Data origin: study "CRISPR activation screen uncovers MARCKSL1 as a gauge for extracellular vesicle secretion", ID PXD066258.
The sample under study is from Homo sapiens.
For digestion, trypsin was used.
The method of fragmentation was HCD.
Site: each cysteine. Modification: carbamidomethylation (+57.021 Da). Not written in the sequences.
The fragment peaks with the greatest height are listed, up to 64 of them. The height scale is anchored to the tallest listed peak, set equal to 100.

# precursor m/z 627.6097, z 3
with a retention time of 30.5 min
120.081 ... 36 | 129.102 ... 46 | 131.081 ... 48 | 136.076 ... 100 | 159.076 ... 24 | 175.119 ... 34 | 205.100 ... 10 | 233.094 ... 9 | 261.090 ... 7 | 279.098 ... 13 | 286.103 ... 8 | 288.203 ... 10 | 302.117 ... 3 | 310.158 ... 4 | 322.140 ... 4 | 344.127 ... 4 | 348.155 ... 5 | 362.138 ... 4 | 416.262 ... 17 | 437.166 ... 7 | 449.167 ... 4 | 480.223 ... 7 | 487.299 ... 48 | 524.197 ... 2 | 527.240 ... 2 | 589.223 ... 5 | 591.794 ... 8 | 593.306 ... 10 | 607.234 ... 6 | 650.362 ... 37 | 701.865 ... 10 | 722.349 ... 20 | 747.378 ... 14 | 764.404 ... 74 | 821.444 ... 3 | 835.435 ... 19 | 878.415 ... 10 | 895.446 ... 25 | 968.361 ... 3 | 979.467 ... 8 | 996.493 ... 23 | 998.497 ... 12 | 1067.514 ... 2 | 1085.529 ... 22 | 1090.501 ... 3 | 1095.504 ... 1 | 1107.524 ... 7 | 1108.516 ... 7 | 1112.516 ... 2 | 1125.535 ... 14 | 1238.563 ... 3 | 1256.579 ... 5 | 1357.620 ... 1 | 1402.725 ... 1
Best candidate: SAYDSTMETMNYAQIR (firm)
Molecular formula: C78H121N21O29S2 | Precursor mass error: -0.4 ppm | Matched intensity: 72% | Backbone bonds with an ion: 14 of 15 | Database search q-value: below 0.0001 | Residues the ladder does not order: S1-A2
Annotation:
131.081: a2
136.076: imm Y
159.076: b2
175.119: y1
205.100: internal TM-28
233.094: internal TM
261.090: internal ME
279.098: internal YD
288.203: y2
322.140: b3
344.127: internal TME-18
362.138: internal TME
416.262: y3
437.166: b4
449.167: internal STME
487.299: y4
524.197: b5
607.234: b6-18
650.362: y5
747.378: y6-17
764.404: y6
878.415: y7-17
895.446: y7
968.361: b9-18
979.467: y8-17
996.493: y8
1107.524: y9-18
1108.516: y9-17
1125.535: y9
1238.563: y10-18
1256.579: y10
1357.620: y11